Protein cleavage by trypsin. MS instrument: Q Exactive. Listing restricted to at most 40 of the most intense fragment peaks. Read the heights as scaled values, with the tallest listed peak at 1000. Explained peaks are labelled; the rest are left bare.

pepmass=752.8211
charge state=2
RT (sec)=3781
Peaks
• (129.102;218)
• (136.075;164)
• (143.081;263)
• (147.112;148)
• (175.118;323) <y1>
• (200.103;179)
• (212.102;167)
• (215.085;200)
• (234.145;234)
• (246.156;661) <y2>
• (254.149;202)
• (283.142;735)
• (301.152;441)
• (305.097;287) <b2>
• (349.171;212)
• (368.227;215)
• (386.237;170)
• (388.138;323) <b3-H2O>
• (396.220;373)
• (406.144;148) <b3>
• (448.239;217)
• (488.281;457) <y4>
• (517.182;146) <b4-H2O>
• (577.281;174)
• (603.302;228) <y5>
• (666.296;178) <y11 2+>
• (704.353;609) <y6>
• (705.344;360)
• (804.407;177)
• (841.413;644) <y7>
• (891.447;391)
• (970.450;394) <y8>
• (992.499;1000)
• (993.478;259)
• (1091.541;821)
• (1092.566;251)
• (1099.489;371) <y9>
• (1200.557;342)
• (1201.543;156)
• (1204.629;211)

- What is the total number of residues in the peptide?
  A total of 12 residues.

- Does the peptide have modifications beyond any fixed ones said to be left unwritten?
  Yes, modified as follows: acetylation on the N-terminus.

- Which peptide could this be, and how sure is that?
  (+42.01)-MMTEEHTDLEAR (confidence 99%)

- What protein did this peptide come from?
  Caveolin-3 (Cav3, P51638), residues 1 to 12.

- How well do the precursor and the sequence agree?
  The error is -3.8 ppm, given a calculated m/z of 752.8240.

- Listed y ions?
  y1, y2, y4, y5, y6, y7, y8, y9 and y11.

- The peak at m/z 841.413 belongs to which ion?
  The ion y7 gives the peak at m/z 841.413; it corresponds to the last 7 residues (HTDLEAR), charge 1+.